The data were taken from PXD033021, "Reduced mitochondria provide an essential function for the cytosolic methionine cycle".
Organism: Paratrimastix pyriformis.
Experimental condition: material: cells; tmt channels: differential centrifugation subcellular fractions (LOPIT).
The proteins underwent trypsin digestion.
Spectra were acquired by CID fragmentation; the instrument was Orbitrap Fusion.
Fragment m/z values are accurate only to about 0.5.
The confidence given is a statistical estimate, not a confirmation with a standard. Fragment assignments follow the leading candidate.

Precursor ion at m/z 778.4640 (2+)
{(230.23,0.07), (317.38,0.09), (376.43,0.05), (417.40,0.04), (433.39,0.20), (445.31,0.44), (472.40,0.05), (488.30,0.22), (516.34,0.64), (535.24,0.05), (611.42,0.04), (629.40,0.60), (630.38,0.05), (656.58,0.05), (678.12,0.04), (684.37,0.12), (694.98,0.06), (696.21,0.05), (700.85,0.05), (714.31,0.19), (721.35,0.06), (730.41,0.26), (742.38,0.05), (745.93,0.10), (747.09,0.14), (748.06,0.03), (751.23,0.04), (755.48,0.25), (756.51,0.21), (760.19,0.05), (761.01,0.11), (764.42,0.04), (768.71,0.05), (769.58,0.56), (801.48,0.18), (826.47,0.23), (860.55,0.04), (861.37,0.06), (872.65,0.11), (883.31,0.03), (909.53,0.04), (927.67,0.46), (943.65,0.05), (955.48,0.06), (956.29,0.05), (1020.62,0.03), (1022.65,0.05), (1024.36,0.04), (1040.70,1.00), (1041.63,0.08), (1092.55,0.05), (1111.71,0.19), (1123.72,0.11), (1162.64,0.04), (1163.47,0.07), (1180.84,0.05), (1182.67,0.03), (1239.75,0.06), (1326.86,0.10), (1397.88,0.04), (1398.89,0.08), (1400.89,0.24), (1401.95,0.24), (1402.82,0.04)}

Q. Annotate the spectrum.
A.
  317.38 b1
  376.43 y1
  417.40 a2
  433.39 y2
  445.31 b2
  472.40 y8²⁺
  488.30 a3
  516.34 b3
  629.40 y4
  630.38 y4 13C
  656.58 a5
  684.37 b5
  730.41 y5
  755.48 b6
  769.58 p-H2O²⁺
  801.48 y6
  826.47 b7
  872.65 y7
  909.53 b8-H2O
  927.67 b8
  943.65 y8
  1022.65 y9-H2O
  1040.70 y9
  1041.63 y9 13C
  1111.71 y10
  1123.72 b10
  1162.64 b11-H2O
  1180.84 b11
  1239.75 y11

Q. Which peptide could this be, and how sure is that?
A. [TMT6plex]-SQAPAAATPVGK[TMT6plex]
Match confidence: 99%